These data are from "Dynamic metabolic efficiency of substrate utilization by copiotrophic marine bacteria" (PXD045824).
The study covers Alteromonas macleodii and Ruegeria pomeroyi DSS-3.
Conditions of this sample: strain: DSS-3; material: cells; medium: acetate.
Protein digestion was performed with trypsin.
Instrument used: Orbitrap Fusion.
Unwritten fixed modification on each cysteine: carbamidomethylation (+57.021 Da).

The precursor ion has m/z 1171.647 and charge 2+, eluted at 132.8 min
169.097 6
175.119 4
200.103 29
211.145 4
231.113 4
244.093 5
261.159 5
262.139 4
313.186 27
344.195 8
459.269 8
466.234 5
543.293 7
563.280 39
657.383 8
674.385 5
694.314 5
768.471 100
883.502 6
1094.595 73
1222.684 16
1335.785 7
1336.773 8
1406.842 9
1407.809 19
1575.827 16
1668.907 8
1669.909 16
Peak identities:
mz,ion
175.119,y1 +R
459.269,y4 +LNG
768.471,y7 +PIV
883.502,y8 +D
1094.595,y10 +PN
1222.684,y11 +K
1335.785,y12 +L
1668.907,y15 +FDA
200.103,b2 +AQ
313.186,b3 +L
674.385,b6 +FTI
543.293,b5-H2O
211.145,int. PI
261.159,int. LF
1669.909,y15+i
ID: AQLFTIFDALKPNDPIVLNGR (99%)
Elemental formula: C108H172N28O30; Calculated mass: 2341.2794 Da; Backbone bonds with an ion: 10 of 20; Precursor neutral mass: 2341.279 Da